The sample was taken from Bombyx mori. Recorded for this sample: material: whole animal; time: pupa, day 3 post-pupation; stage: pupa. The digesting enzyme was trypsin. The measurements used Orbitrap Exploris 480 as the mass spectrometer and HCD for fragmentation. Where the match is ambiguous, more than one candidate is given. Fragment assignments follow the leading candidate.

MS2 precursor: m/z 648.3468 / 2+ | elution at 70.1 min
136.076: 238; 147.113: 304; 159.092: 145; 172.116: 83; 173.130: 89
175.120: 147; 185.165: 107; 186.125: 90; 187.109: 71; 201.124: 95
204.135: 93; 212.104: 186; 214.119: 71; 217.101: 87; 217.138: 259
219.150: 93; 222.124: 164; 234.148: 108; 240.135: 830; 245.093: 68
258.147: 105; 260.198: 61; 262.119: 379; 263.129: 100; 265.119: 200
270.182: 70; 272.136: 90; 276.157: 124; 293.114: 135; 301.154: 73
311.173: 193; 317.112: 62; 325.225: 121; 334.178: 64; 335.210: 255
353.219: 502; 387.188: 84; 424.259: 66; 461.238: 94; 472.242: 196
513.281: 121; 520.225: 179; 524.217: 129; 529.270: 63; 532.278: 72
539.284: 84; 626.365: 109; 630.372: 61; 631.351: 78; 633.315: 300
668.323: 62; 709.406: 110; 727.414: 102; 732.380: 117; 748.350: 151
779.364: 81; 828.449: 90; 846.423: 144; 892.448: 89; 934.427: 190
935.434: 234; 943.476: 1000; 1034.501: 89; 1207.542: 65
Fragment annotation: 147.113: y1, 186.125: int NV-CO, 212.104: int PN, 214.119: int NV, 222.124: b2-H2O, 240.135: b2, 258.147: y2-H2O, 276.157: y2, 311.173: int PNV, 325.225: a3, 335.210: b3-H2O, 353.219: b3, 387.188: y3-H2O, 424.259: int IPNV, 472.242: y8²⁺, 520.225: y4, 539.284: int PNVID, 633.315: y5, 668.323: int PNVIDE, 732.380: y6, 846.423: y7, 943.476: y8
Candidates, best first:
1. (pyro)-QKIPNVIDEEK | 99%
Formula: C57H94N14O20
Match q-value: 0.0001
Source protein: GB1/RHD3-type G domain-containing protein (101737960, A0A8R2ANI8)
Location: 467-477
Protein's organism: Bombyx mori
Measured neutral mass: 1294.679 Da
Order taken from the database: Q1-K2, D8-E9
Probably mixed in: FNVWDTAGQEK, charge 2, m/z 647.81; its peaks: 262.119: b2, 461.238: y4, 532.278: y5, 748.350: y7, 934.427: y8